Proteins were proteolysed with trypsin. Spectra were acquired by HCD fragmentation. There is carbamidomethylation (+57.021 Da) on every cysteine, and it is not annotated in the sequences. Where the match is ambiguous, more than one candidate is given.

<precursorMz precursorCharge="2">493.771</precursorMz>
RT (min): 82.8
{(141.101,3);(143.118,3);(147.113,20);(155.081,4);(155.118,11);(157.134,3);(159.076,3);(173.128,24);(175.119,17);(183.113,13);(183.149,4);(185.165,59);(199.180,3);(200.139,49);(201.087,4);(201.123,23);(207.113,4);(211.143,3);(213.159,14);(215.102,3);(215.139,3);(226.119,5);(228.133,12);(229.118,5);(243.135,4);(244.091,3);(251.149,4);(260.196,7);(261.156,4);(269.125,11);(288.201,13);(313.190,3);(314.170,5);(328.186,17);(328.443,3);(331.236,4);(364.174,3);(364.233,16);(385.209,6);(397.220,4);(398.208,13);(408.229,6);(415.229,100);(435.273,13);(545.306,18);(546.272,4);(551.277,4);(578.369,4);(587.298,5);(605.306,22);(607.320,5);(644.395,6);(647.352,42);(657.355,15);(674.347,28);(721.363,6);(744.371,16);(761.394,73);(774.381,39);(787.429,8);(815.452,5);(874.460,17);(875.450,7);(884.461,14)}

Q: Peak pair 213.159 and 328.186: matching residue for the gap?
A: The spacing comes out at 115.027. That corresponds to aspartate (D), residue mass 115.027.

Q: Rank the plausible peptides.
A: LVDLMPGNK 99%

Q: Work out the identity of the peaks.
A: {"415.229": "y4", "185.165": "a2", "774.381": "y7", "147.113": "y1", "328.186": "b3", "213.159": "b2", "398.208": "y4-NH3", "269.125": "int(PGN)", "546.272": "y5", "261.156": "y2", "397.220": "y4-H2O"}

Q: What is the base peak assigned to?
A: Peak at m/z 415.229, assigned y4: the last 4 residues (PGNK), charge 1+.